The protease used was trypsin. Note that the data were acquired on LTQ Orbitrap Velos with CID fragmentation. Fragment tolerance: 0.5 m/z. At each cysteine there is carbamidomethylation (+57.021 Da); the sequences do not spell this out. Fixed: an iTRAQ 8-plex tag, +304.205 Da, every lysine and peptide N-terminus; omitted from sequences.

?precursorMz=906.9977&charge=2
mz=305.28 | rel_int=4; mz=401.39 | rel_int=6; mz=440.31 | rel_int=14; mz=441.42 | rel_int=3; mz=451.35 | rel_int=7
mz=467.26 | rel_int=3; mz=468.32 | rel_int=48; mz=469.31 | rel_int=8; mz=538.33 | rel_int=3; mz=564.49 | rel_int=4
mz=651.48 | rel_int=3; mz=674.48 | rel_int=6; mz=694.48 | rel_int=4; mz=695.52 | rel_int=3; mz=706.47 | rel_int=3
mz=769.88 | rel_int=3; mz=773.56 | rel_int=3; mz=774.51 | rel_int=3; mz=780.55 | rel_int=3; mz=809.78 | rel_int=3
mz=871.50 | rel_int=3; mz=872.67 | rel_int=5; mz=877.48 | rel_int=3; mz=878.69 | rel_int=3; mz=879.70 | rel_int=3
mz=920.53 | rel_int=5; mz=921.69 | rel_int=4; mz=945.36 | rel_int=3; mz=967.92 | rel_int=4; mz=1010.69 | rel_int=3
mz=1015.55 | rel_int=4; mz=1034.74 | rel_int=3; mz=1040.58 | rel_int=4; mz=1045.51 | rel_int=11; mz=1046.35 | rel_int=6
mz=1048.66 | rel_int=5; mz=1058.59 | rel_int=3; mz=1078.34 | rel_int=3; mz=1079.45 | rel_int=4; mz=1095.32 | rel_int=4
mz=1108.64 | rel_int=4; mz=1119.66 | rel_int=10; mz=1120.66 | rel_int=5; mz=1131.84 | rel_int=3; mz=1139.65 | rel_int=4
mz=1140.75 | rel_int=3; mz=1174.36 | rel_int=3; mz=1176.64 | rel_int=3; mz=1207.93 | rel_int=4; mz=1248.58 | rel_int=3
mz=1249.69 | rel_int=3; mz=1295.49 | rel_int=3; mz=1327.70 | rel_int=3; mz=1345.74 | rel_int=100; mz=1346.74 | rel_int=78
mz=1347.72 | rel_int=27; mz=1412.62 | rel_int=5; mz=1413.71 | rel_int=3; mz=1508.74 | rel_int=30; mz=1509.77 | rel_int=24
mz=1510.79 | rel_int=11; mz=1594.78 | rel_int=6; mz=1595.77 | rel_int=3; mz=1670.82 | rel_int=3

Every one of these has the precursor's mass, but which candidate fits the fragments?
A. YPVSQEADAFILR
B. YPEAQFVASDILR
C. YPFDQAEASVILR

B

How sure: 0.90
Annotation:
401.39,y3
440.31,a1
468.32,b1
469.31,b1 M+1
674.48,y6
694.48,b3
773.56,y7
920.53,y8
1040.58,b6
1048.66,y9
1119.66,y10
1120.66,y10 M+1
1139.65,b7
1140.75,b7 M+1
1327.70,y12-H2O
1345.74,y12
1346.74,y12 M+1
1412.62,b10
1413.71,b10 M+1
1508.74,b11-NH3
1509.77,b11-NH3 M+1